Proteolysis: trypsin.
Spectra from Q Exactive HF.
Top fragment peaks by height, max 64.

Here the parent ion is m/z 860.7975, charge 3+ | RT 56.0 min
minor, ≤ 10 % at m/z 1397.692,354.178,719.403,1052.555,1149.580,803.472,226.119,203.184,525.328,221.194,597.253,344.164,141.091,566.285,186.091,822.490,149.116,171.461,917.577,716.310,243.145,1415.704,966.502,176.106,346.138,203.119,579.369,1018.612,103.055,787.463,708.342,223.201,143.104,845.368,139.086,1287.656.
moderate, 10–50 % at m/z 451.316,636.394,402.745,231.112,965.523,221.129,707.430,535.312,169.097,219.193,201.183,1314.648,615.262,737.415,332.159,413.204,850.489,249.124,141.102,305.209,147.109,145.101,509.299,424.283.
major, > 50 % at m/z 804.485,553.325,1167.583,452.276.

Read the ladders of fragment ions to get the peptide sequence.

The precursor's neutral mass is 2579.371 Da, given m/z 860.7975 and charge 3+.

The y series is read from the C-terminus and starts from water plus a proton (19.018):
y1 451.316: +432.298 = K(+304.21)
y2 579.369: +128.053 = Q
y3 636.394: +57.025 = G
y4 707.430: +71.036 = A
y5 804.485: +97.055 = P
y6 917.577: +113.092 = L/I
y7 1018.612: +101.035 = T
Subtracting the last y ion from MH+: 1561.77 = unidentified residues

b ions, from the N-terminus, starting at a proton (1.007):
b1 452.276: +451.269 = F with the terminal +304.21
b2 553.325: +101.049 = T
b4 737.415: +184.090 = a gap (could be P + S, in either order)
b5 850.489: +113.074 = L/I
b6 965.523: +115.034 = D
b7 1052.555: +87.032 = S
b8 1167.583: +115.028 = D
b9 1314.648: +147.065 = F
b10 1415.704: +101.056 = T

b 1415.704 plus y 1018.612 differs from the neutral mass plus two protons by 147.07 = F

Sequence with mass gaps: [+304.2054]-FT[184.090]LDSDFTFTLPAGQK[+304.2054]. Leu and Ile weigh the same, so both are written L.

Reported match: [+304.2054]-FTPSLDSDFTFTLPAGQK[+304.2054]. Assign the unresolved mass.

184.090 Da is PS, whose residues add up to 184.085.
Peptide mass: 2579.373 Da (calculated).

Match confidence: confident
Identified fragments: {"141.102": "int(PA-CO)", "169.097": "int(PA)", "221.129": "int(FT-CO)", "226.119": "int(PAG)", "231.112": "int(FT-H2O)", "249.124": "int(FT)", "305.209": "cleaved tag", "354.178": "int(PAGQ)", "402.745": "y5++", "413.204": "int(PSLD)", "424.283": "a1", "451.316": "y1", "452.276": "b1", "525.328": "a2", "535.312": "b2-H2O", "553.325": "b2", "579.369": "y2", "615.262": "int(PSLDSD)", "636.394": "y3", "707.430": "y4", "719.403": "b4-H2O", "737.415": "b4", "787.463": "y5-NH3", "804.485": "y5", "850.489": "b5", "917.577": "y6", "965.523": "b6", "1018.612": "y7", "1052.555": "b7", "1149.580": "b8-H2O", "1167.583": "b8", "1314.648": "b9", "1397.692": "b10-H2O", "1415.704": "b10"}